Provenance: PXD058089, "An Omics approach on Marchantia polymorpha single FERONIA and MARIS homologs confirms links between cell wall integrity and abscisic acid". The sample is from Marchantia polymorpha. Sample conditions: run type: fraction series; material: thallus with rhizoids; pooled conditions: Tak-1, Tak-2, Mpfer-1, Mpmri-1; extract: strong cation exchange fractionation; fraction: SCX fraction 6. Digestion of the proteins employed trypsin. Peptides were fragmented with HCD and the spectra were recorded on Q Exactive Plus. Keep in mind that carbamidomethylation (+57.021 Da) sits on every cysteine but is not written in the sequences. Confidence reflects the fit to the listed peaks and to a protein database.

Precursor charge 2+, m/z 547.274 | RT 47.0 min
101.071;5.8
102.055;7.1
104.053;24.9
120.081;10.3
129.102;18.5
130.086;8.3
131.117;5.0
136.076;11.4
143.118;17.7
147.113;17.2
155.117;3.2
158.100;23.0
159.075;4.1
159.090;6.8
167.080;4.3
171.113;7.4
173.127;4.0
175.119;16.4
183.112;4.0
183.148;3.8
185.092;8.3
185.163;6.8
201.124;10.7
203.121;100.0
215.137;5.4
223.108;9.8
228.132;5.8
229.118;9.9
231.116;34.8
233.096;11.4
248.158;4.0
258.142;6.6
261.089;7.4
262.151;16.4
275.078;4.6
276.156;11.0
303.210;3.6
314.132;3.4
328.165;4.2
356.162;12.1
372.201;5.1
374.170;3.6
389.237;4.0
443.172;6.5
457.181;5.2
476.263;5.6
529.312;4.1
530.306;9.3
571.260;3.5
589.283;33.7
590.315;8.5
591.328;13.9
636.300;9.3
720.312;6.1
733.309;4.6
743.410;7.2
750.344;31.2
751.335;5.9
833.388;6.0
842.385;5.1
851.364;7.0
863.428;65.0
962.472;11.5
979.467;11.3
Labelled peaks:
102.055	immonium E
104.053	immonium M
129.102	y1-H2O
130.086	y1-NH3
147.113	y1
173.127	internal-SI-CO
183.112	internal-SI-H2O
201.124	internal-SI
203.121	a2
228.132	internal-IN
231.116	b2
258.142	y2-H2O
276.156	y2
389.237	y3
636.300	y5
750.344	y6
863.428	y7
Top hit: MVINCSIEK
Confidence in the match: very high, 99%
Monoisotopic mass: 1092.5308 Da
Share of listed intensity explained: 48%
Backbone bonds with an ion: 6 of 8
Measured neutral mass: 1092.533 Da
Residues whose order the peaks leave open: M1-V2, C5-S6